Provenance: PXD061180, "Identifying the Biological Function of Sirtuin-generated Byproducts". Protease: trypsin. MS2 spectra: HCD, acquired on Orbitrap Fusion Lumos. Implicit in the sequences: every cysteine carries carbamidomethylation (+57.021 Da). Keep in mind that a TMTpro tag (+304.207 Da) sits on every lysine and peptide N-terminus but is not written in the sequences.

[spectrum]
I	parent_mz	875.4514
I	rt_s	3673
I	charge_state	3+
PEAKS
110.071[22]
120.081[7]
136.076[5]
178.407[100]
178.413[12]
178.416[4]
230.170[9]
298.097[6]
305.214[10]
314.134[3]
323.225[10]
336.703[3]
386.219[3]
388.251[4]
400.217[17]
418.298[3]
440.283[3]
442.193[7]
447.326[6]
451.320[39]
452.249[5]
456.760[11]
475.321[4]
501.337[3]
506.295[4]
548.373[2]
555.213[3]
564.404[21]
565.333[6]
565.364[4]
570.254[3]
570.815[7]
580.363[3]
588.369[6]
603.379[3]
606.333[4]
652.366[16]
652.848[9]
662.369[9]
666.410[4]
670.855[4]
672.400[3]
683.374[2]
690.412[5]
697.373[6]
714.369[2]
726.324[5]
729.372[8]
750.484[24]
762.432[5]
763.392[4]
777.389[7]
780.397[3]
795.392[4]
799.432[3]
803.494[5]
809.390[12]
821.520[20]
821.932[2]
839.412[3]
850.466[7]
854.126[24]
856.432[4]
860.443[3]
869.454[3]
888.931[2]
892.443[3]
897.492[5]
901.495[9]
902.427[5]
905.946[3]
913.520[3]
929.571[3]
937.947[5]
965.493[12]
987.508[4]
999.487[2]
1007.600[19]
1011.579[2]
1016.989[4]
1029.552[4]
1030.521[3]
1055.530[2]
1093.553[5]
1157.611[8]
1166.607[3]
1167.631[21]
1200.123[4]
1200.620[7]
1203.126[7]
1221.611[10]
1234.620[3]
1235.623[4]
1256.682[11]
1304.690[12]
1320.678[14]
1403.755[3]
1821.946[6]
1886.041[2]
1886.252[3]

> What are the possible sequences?
M[Oxidation]ISPTDQQVHCWAWLK
ID confidence: very likely, 90%
Other contenders: none in contention

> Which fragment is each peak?
  451.320 y1
  564.404 y2
  750.484 y3
  821.520 y4
  1007.600 y5
  1167.631 y6
  1304.690 y7
  652.848 y7(2+)
  1403.755 y8
  1030.521 y14(2+)
  452.249 b1
  565.333 b2
  652.366 b3
  850.466 b5
  965.493 b6
  1093.553 b7
  1221.611 b8
  1320.678 b9
  729.372 b10(2+)
  809.390 b11(2+)
  902.427 b12(2+)
  937.947 b13(2+)
  821.932 y10-NH3(2+)
  501.337 b2-CH4SO
  588.369 b3-CH4SO
  901.495 b6-CH4SO
  1029.552 b7-CH4SO
  1157.611 b8-CH4SO
  1256.682 b9-CH4SO
  854.126 prec-CH4SO(3+)
  869.454 prec-H2O(3+)
  314.134 internal PTD
  442.193 internal PTDQ
  555.213 internal HCWA
  570.254 internal PTDQQ
  110.071 imm. H
  305.214 intact tag

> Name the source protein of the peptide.
Pyruvate dehydrogenase phosphatase regulatory subunit, mitochondrial (PDPR, Q8NCN5), residues 588 to 603.

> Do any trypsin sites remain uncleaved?
It has none.

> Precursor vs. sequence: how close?
Against the calculated m/z of 875.4585, the error is -8.1 ppm.